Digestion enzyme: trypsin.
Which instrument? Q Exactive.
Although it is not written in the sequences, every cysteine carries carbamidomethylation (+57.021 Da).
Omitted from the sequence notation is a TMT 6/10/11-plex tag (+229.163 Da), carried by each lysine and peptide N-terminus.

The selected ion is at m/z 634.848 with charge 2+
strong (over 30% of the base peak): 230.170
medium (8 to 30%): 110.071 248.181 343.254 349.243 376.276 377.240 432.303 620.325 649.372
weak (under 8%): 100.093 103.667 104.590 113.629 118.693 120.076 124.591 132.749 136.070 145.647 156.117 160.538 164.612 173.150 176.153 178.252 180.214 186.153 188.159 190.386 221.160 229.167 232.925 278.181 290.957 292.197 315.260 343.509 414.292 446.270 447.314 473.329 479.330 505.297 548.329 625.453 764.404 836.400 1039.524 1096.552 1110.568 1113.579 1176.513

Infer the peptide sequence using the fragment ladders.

Neutral mass 1267.681 Da (precursor m/z 634.848, 2+).

y series from the C-terminal end, starting value H2O + H+ (19.018):
y1 376.276: +357.258 = K(+229.16)
y3 548.329: +172.053 = maybe D + G; order not shown
y4 649.372: +101.043 = T
y5 764.404: +115.032 = D
How far from the last y ion to MH+? 504.28 = maybe F + Q, after taking off the terminal +229.16; order not shown

The b-ion series, read from the N-terminus, with a start of 1.007 (one proton):
b1 377.240: +376.233 = F with the terminal +229.16
b2 505.297: +128.057 = Q
b3 620.325: +115.028 = D
b5 836.400: +216.075 = maybe D + T, or E + S; order not shown
The last b ion falls 414.28 short of MH+ minus water, which corresponds to maybe G + K(+229.16); order not shown

b 836.400 plus y 548.329 differs from the neutral mass plus two protons by 115.03 = D
b 836.400 plus y 376.276 differs from the neutral mass plus two protons by 57.02 = G

The spectrum matches FQDTDGK, whose calculated mass is 1267.681 Da.

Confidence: firm
Matched peaks:
intact tag	230.170
a(1)	349.243
y(1)	376.276
b(1)	377.240
b(2)	505.297
y(3)	548.329
b(3)	620.325
y(4)	649.372
y(5)	764.404
b(5)	836.400